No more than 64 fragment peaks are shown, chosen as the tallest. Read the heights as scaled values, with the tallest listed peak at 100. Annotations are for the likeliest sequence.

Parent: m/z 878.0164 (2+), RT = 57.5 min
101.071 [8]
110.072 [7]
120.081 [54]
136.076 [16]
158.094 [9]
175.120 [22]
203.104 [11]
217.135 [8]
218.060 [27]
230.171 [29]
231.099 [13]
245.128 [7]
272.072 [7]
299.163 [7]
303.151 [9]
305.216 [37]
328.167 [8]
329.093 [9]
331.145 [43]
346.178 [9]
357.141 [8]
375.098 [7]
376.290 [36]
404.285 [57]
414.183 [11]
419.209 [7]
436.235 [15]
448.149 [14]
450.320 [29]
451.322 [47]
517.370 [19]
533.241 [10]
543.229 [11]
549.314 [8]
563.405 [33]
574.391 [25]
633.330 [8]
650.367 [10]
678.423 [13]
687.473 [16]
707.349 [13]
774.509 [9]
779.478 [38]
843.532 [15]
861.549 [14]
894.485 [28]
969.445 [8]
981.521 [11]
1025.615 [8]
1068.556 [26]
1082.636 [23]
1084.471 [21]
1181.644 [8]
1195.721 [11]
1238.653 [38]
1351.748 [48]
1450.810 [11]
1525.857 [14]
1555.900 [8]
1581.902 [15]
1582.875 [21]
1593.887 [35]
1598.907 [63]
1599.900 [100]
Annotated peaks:
mz,ion
175.120,y1
436.235,y4
549.314,y5
650.367,y6
894.485,y8
981.521,y9
1068.556,y10
1181.644,y11
1238.653,y12
1351.748,y13
404.285,b1
517.370,b2
574.391,b3
687.473,b4
774.509,b5
861.549,b6
158.094,y1-NH3
419.209,y4-NH3
633.330,y6-NH3
843.532,b6-H2O
376.290,a1
328.167,int. PFT-H2O
346.178,int. PFT
120.081,immonium F
305.216,cleaved tag
Putative IDs:
#1 [TMTpro]-VLGLSSPFTLGGFR (99%)
Modifications: a TMTpro tag on the N-terminus | Calculated monoisotopic mass: 1754.0051 Da | Precursor mass error: +7.5 ppm | Share of listed intensity explained: 41% | Species: Mus musculus | Stretches of unproven order: P7-F8, G11-F13

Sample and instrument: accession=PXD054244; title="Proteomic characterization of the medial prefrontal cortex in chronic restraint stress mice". The sample comes from Mus musculus. Recorded for this sample: material: medial prefrontal cortex. The sample was digested using trypsin. Source instrument: Orbitrap Fusion Lumos.